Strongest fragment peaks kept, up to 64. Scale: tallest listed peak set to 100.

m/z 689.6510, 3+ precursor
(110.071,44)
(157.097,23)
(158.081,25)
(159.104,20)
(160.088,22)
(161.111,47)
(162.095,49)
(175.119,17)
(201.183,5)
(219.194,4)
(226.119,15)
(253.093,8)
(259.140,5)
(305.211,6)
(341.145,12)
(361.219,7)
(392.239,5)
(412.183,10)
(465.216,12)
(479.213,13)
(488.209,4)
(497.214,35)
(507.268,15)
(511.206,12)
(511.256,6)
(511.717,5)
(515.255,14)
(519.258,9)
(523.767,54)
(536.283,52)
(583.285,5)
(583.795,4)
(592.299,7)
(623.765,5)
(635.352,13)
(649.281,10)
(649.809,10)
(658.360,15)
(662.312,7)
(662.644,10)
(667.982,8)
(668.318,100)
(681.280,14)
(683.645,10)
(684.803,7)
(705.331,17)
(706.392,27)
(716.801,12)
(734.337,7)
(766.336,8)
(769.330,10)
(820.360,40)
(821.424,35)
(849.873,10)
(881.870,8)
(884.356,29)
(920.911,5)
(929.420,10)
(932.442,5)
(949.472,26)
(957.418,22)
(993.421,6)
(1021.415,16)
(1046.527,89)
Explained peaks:
mz,ion
175.12,y1 +R
536.28,y4 +PYT
635.35,y5 +V
706.39,y6 +A
821.42,y7 +D
949.47,y8 +Q
1046.53,y9 +P
523.77,y9 2+
592.30,y10 2+ +H
649.81,y11 2+ +D
392.24,b1 +(itraq8)-S
507.27,b2 +D
769.33,b4 +M(ox)D
884.36,b5 +D
1021.42,b6 +H
511.21,b6 2+
623.77,b8 2+ +PQ
681.28,b9 2+ +D
716.80,b10 2+ +A
766.34,b11 2+ +V
259.14,y2-NH3
519.26,y4-NH3
932.44,y8-NH3
515.26,y9-NH3 2+
583.29,y10-H2O 2+
705.33,b4-CH4SO
820.36,b5-CH4SO
957.42,b6-CH4SO
993.42,a6
668.32,prec-CH4SO 3+
683.65,prec-H2O 3+
226.12,internal PQ
253.09,internal DH
341.15,internal PQD
412.18,internal PQDA
110.07,imm H
305.21,whole tag
Proposed peptide: (itraq8)-SDM(ox)DDHPQDAVPYTR
Reliability: high
Chemical formula: C79[13C]7H131N24[15N]O32S | Monoisotopic mass: 2065.9318 Da | Precursor mass error: -0.3 ppm | Protein match: Uncharacterized protein (PTTT1_LOCUS14050, A0A8J9T9G9) | Location: 475-489 | Precursor neutral mass: 2065.931 Da | Residues the ladder does not order: M3-D4, P12-T14

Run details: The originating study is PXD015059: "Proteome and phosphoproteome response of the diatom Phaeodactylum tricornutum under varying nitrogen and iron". The sample was obtained from Phaeodactylum tricornutum. Sample conditions: material: cells. The proteins underwent trypsin digestion. Instrument | LTQ Orbitrap Velos.